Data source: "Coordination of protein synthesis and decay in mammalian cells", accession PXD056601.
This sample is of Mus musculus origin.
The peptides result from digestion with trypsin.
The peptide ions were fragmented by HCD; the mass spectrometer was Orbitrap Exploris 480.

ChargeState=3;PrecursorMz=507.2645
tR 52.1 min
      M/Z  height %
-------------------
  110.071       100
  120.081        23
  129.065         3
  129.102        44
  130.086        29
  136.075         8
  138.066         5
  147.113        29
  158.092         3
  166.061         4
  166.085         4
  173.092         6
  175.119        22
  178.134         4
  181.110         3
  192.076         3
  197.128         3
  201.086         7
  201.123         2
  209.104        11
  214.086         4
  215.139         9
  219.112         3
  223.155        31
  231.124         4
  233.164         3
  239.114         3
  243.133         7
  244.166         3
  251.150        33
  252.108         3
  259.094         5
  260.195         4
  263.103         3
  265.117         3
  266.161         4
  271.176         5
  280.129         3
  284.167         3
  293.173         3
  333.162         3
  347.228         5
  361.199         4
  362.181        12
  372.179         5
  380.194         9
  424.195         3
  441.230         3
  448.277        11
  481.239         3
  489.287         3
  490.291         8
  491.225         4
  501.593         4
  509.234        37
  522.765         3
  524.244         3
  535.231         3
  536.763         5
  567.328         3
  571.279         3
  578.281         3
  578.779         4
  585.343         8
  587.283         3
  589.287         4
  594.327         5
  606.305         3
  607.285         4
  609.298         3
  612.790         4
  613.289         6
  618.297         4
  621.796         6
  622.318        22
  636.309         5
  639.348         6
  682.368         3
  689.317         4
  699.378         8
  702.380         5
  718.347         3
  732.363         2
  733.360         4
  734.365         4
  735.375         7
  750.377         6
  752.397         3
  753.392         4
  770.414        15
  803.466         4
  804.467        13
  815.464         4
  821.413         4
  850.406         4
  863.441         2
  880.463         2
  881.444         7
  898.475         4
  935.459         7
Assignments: 110.071 [Imm-H], 129.102 [y1-H2O], 130.086 [y1-NH3], 147.113 [y1], 201.123 [internal SL], 215.139 [internal LE-CO], 223.155 [a2], 239.114 [internal HT], 243.133 [internal LE], 251.150 [b2], 252.108 [internal NH], 259.094 [internal EE], 260.195 [y2], 284.167 [y5-H2O++], 293.173 [y5++], 347.228 [y3], 362.181 [b3-H2O], 372.179 [internal LEE], 380.194 [b3], 424.195 [internal ANHT], 441.230 [y8-NH3++], 448.277 [y4], 481.239 [a4], 491.225 [b4-H2O], 501.593 [p-NH3+++], 509.234 [b4], 536.763 [b9++], 567.328 [y5-H2O], 578.281 [b10-H2O++], 578.779 [b10-NH3++], 587.283 [b10++], 594.327 [a5], 621.796 [b11-H2O++], 622.318 [b5], 699.378 [y6], 732.363 [b6-H2O], 733.360 [b6-NH3], 750.377 [b6], 752.397 [y7-H2O], 753.392 [y7-NH3], 770.414 [y7], 821.413 [b7], 880.463 [y8-H2O], 881.444 [y8-NH3], 898.475 [y8], 935.459 [b8]
Suggested sequence: HLEELQANHTSLK
Confidence: 99%
Modifications: none | Monoisotopic mass: 1518.7791 Da | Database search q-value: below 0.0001 | Species: Mus musculus | Order taken from the database: H1-L2